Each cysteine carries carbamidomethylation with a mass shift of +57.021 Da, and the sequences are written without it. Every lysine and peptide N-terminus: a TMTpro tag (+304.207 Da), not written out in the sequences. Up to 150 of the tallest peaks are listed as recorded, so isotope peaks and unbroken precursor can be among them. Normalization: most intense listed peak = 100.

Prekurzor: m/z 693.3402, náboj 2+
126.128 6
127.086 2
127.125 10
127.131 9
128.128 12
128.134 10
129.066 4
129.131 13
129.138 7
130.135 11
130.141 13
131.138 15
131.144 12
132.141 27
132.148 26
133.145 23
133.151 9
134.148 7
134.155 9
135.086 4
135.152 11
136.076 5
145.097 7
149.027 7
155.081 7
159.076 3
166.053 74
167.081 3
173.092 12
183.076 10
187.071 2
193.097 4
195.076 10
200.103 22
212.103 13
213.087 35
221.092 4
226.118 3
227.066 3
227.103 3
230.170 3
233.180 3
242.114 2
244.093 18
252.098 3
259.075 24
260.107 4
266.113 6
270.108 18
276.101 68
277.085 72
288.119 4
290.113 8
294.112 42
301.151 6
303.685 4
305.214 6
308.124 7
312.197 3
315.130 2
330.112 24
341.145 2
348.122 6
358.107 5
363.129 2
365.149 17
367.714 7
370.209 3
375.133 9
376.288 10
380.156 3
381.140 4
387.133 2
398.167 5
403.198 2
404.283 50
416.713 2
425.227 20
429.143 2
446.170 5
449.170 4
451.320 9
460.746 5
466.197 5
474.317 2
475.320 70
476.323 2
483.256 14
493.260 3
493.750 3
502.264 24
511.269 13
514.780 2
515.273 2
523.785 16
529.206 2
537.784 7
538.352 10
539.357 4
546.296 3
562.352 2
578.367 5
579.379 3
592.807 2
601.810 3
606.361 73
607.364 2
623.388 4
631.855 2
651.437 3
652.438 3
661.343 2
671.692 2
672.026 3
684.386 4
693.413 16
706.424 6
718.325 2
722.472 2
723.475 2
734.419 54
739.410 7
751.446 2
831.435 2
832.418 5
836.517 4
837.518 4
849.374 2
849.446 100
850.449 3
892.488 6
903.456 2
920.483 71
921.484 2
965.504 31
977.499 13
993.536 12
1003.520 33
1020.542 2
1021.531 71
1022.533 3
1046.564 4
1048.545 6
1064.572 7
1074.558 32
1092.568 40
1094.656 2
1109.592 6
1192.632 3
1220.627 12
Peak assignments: {"849.446": "b5", "166.053": "y1", "606.361": "b3", "277.085": "y2-NH3", "920.483": "b6", "1021.531": "b7", "475.320": "b2", "276.101": "y2-H2O", "734.419": "b4", "404.283": "b1", "294.112": "y2", "1092.568": "b8", "1003.520": "b7-H2O", "1074.558": "b8-H2O", "132.141": "reporter ion", "132.148": "reporter ion", "133.145": "reporter ion", "200.103": "internal-AQ", "244.093": "internal-QD", "270.108": "internal-DAT-H2O", "365.149": "y3", "131.138": "reporter ion", "129.131": "reporter ion", "130.141": "reporter ion", "173.092": "internal-AT", "128.128": "reporter ion", "1220.627": "b9", "131.144": "reporter ion", "993.536": "a7", "130.135": "reporter ion", "135.152": "reporter ion", "376.288": "a1", "127.125": "reporter ion", "128.134": "reporter ion", "127.131": "reporter ion", "134.155": "reporter ion", "133.151": "reporter ion", "375.133": "internal-MQD", "134.148": "reporter ion", "145.097": "internal-AT-CO", "129.138": "reporter ion", "1064.572": "a8", "155.081": "internal-AT-H2O", "305.214": "intact tag", "348.122": "y3-NH3", "892.488": "a6", "301.151": "y3-CH4SO", "706.424": "a4", "126.128": "reporter ion", "466.197": "y4", "832.418": "b5-NH3", "578.367": "a3", "446.170": "internal-AMQD", "449.170": "y4-NH3", "260.107": "internal-MQ", "288.119": "internal-DAT", "850.449": "b5 isotope", "159.076": "internal-DA-CO", "1022.533": "b7 isotope", "1192.632": "a9", "921.484": "b6 isotope", "903.456": "b6-NH3", "607.364": "b3 isotope", "661.343": "parent-CH4SO++", "315.130": "internal-QDA", "831.435": "b5-H2O", "187.071": "internal-DA", "476.323": "b2 isotope"}
Proposed peptide: VAMQDATAQM[Oxidation]
Confidence: secure
Error: +0.5 ppm | Bonds covered: 9 of 9 | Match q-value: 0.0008 | Protein: Aconitate hydratase, mitochondrial (Aco2, Q99KI0) | Position in protein: 96-105 | Measured neutral mass: 1384.666 Da | Residues the ladder does not order: none

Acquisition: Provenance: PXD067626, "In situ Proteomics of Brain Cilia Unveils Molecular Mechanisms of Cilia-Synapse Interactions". Derived from Mus musculus. Conditions of this sample: extract: streptavidin-enriched biotinylated proteins; fraction: fraction 4. The enzyme used for digestion was trypsin. Peptides were fragmented with HCD.